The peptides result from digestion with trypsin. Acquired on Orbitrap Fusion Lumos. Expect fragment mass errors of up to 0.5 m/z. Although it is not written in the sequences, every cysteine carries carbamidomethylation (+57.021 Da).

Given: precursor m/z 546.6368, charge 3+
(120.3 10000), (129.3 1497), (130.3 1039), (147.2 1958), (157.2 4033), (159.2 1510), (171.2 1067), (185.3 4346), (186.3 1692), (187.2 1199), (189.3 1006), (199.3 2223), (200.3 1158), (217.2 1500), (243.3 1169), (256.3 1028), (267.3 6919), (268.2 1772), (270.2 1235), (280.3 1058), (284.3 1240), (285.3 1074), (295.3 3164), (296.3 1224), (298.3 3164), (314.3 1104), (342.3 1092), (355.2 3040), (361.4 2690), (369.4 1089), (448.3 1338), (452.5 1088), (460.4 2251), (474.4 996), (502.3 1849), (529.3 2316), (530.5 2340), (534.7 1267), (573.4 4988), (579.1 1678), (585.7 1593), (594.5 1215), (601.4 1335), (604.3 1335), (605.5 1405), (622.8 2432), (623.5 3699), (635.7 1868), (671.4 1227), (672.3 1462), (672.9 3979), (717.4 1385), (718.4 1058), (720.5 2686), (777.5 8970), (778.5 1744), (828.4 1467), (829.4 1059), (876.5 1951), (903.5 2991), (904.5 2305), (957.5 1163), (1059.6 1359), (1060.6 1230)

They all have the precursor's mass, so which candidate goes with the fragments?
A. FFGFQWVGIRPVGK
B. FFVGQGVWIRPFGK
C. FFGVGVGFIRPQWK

B, FFVGQGVWIRPFGK. b and y ions with a match: 5 for A, 14 for B and 4 for C.

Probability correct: 99%
Assigned peaks: 120.3 (imm. F); 147.2 (y1); 159.2 (imm. W); 267.3 (a2); 295.3 (b2); 448.3 (y4); 452.5 (y7 2+ or b8-H2O 2+); 502.3 (y8 2+); 530.5 (y9 2+); 594.5 (y10 2+); 604.3 (y5); 622.8 (y11 2+); 635.7 (b11-H2O 2+); 717.4 (y6); 903.5 (y7); 1059.6 (y9)